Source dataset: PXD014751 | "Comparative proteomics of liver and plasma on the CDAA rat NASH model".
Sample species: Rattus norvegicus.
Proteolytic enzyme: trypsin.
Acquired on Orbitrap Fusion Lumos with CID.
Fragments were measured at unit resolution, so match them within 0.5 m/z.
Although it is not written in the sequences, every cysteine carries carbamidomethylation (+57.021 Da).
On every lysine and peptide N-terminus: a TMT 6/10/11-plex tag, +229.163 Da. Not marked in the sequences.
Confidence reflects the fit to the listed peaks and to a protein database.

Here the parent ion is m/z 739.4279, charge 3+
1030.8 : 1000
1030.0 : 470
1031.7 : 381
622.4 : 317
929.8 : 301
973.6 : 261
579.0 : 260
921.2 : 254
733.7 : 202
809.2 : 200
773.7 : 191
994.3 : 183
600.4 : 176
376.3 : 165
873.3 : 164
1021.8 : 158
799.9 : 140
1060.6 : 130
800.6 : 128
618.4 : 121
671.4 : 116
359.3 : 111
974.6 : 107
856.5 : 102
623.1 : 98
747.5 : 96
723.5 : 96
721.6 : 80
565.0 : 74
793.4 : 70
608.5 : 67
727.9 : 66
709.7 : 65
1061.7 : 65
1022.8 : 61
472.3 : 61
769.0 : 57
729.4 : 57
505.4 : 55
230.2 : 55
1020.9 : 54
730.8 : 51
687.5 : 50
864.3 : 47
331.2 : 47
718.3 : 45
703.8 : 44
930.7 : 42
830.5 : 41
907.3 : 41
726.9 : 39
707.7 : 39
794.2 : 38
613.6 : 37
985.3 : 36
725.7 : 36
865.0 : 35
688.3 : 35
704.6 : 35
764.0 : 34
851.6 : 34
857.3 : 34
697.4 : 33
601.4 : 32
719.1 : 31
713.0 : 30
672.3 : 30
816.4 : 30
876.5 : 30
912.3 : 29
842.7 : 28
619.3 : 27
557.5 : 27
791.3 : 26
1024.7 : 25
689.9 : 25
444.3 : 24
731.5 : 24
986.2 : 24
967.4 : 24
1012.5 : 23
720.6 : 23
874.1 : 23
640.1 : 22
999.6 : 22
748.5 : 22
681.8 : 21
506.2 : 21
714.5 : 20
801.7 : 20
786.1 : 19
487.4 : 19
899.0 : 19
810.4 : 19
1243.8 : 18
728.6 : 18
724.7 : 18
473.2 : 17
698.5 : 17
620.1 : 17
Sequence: ELQAAGKSPEELEK
Match probability: 0.99
Mods: only the fixed ones
Theoretical neutral mass: 2215.2668 Da
Explained intensity: 45%
Cleavages seen: 11 of 13
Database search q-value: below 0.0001
Protein: Glucose-6-phosphate isomerase (Gpi, Q6P6V0)
Location: 448-461
Species: Rattus norvegicus
Measured neutral mass: 2215.262 Da
Order not shown by the fragments: A5-K7
Identified fragments:
mz,ion
376.3,y(1)
505.4,y(2)
618.4,y(3)
747.5,y(4)
876.5,y(5)
973.6,y(6)
1060.6,y(7)
773.7,y(10)^2
809.2,y(11)^2
873.3,y(12)^2
929.8,y(13)^2
359.3,b(1)
472.3,b(2)
600.4,b(3)
671.4,b(4)
579.0,b(7)^2
1243.8,b(8)
622.4,b(8)^2
856.5,b(12)^2
921.2,b(13)^2
331.2,a(1)
444.3,a(2)
799.9,b(11)^2 or y(11)-18^2
733.7,prec-18^3
473.2,b(2) 13C
506.2,y(2) 13C
619.3,y(3) 13C
672.3,b(4) 13C
748.5,y(4) 13C
974.6,y(6) 13C
1061.7,y(7) 13C